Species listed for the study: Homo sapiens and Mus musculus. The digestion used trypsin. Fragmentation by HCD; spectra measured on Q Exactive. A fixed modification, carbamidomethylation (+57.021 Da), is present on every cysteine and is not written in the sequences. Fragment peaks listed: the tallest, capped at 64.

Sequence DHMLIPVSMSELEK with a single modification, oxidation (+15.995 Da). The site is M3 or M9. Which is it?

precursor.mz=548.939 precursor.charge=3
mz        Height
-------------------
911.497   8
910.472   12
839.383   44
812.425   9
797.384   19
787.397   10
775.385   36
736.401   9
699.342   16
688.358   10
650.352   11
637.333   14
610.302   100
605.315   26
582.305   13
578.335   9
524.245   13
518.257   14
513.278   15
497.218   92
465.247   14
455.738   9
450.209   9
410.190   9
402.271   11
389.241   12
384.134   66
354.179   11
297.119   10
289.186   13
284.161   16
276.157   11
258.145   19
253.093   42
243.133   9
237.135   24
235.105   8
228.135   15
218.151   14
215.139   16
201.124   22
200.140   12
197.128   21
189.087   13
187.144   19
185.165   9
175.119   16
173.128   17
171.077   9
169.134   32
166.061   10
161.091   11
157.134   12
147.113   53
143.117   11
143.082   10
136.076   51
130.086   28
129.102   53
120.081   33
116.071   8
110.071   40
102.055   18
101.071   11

Supporting ion data: b3 at 384.134, b4 at 497.218 and b5 at 610.302. Fit: M9, not M3. Site assignment: M9 (DHMLIPVSM(ox)SELEK).

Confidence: 99%
Peak annotations:
ion	m/z
E immonium	102.055
H immonium	110.071
y1-18	129.102
y1-17	130.086
y1	147.113
internal PV-28	169.134
internal PV	197.128
internal EL-28	215.139
internal EL	243.133
b2	253.093
y2-18	258.145
y2	276.157
internal PVS	284.161
b6^2	354.179
b3	384.134
y3	389.241
b4	497.218
y9^2	518.257
a5	582.305
y5	605.315
b5	610.302
y7-64	775.385
y7	839.383